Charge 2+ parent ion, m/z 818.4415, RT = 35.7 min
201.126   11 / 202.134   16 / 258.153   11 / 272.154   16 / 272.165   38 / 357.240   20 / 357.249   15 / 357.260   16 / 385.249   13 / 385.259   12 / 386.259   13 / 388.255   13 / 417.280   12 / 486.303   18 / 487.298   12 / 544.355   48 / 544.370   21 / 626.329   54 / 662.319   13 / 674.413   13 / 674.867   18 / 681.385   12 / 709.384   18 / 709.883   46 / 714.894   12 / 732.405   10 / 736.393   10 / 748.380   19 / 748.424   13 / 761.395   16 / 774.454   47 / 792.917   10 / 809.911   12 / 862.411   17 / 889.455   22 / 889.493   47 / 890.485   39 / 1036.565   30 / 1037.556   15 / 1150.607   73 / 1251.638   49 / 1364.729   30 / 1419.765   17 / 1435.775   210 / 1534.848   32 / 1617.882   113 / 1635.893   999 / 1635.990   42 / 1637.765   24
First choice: TVALTNFDTERLQK, 99%
Modifications: none
Molecular formula: C71H118N20O24
Calculated mass: 1634.8628 Da
Error: +3.5 ppm
Matched intensity: 75%
Stretches of unproven order: T9-E10, L12-K14
What each peak is:
b2 201.126
y2-17 258.153
b3 272.165
b4 385.249
y3 388.255
b5 486.303
y4 544.355
y10^2+ 626.329
y12-18^2+ 709.384
y12-17^2+ 709.883
b13-18^2+ 736.393
y6 774.454
y7 889.493
y8 1036.565
y9 1150.607
y10 1251.638
y11 1364.729
y12 1435.775
y13 1534.848
precursor 1635.893

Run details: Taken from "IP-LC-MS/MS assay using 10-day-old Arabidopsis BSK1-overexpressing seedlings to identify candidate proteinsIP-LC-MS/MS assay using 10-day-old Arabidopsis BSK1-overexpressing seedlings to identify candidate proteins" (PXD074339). Material from Arabidopsis thaliana was analysed. The digestion used trypsin. Instrument: timsTOF Pro, CID.